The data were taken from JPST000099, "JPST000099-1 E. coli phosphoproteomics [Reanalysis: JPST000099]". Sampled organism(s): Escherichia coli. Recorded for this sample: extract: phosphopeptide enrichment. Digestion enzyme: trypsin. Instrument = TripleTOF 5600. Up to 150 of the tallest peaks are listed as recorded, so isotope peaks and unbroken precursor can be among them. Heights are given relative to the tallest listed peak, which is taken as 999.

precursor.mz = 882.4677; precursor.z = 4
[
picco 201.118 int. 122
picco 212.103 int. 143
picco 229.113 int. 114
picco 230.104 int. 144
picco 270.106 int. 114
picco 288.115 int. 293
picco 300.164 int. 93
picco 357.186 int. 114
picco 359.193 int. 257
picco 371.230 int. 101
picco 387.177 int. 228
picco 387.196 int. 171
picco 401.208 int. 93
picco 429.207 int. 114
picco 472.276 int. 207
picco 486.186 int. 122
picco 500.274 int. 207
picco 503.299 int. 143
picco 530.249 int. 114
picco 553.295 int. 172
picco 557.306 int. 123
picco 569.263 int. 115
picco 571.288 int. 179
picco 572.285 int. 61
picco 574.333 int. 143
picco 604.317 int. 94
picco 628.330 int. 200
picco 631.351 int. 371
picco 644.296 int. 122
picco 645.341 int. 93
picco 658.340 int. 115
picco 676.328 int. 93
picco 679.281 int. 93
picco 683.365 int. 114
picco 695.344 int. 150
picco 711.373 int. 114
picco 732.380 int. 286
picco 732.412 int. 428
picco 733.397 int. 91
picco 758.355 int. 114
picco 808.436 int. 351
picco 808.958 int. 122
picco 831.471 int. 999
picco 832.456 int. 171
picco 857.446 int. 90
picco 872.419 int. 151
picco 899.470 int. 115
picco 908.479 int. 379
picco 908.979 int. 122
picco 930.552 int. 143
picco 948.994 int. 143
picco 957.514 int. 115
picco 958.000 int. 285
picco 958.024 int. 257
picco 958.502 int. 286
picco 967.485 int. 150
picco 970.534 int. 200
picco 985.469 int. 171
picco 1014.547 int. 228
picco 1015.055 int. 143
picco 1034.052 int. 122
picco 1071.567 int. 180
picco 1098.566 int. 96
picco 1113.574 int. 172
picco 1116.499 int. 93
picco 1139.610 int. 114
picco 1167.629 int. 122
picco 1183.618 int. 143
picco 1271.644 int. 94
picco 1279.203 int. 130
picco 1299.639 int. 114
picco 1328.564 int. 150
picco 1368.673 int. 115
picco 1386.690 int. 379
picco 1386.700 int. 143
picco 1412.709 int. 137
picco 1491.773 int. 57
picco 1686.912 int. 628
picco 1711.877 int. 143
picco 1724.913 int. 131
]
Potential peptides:
- TGEVIGATQLTEGELIVEAGGRAENTVVTGAGWLK - 99%
Molecular formula: C153H252N42O53
Error: +2.9 ppm
Explained intensity: 55%
Backbone bonds with an ion: 19 of 34
Protein's organism: Escherichia coli
Precursor neutral mass: 3525.842 Da
Stretches of unproven order: T1-E3, G6-A7, T8-Q9, E12-E14, G20-T26, G32-K35
Assigned peaks: 270.106 b3-H2O | 288.115 b3 | 359.193 a4 | 387.196 b4 | 472.276 a5 | 500.274 b5 | 503.299 y4 | 557.306 y5-NH3 | 574.333 y5 | 628.330 b7 | 631.351 y6 | 711.373 b8-H2O | 732.412 y7 | 808.436 y16²⁺ | 831.471 y8 | 857.446 b9 | 899.470 y18-H2O²⁺ | 908.479 y18²⁺ | 908.979 y18²⁺ 13C | 930.552 y9 | 948.994 y19-H2O²⁺ | 958.000 y19²⁺ | 958.502 y19²⁺ 13C | 970.534 b10 | 1014.547 y20²⁺ | 1015.055 y20²⁺ 13C | 1071.567 b11 | 1368.673 b14-H2O | 1386.690 b14 | 1686.912 y17 | 1711.877 b17